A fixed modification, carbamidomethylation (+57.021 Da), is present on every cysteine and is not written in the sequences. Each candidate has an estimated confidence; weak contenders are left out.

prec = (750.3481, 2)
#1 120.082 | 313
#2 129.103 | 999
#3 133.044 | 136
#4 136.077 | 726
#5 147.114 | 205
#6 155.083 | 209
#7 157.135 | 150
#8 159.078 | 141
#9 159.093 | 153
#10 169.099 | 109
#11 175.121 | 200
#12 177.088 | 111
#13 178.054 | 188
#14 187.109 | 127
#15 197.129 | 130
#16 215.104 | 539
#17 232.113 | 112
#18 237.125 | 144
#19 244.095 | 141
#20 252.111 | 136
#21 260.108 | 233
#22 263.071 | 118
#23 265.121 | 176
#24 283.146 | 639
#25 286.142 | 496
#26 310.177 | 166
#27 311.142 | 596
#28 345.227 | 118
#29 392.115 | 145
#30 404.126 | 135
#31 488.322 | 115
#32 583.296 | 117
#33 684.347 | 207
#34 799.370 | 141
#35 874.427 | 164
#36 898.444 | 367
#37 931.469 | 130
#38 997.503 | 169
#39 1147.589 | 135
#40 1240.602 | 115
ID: VCNEVVDTCLYK, probability 99%
Mods: only the fixed ones
Chemical formula: C63H102N16O22S2
Calculated monoisotopic mass: 1498.6796 Da
Mass error: +1.4 ppm
Intensity explained: 40%
Backbone bonds with an ion: 8 of 11
Protein: Protein phosphatase 1A (PPM1A, P35813)
Location: 267-278
Precursor neutral mass: 1498.682 Da
Peak labels: 129.103: y1-H2O, 136.077: imm(Y), 898.444: y7, 260.108: b2, 684.347: y5, 147.114: y1, 997.503: y8, 310.177: y2, 799.370: y6, 133.044: imm(C(cam)), 404.126: int. CNE, 583.296: y4, 1240.602: y10, 232.113: a2

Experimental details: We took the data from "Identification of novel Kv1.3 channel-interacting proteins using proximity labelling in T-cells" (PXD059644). Sample source (organism): Homo sapiens. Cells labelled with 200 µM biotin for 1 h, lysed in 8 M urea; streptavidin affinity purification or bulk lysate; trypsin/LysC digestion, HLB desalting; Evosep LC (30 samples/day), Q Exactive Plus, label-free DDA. Sample details: strain: Jurkat clone E6-1; material: cells; medium: RPMI-1640 with 10% FBS. Proteins were digested with trypsin. These are deconvoluted peaks, so an ion of higher charge, the precursor included, can appear at its 1+ m/z.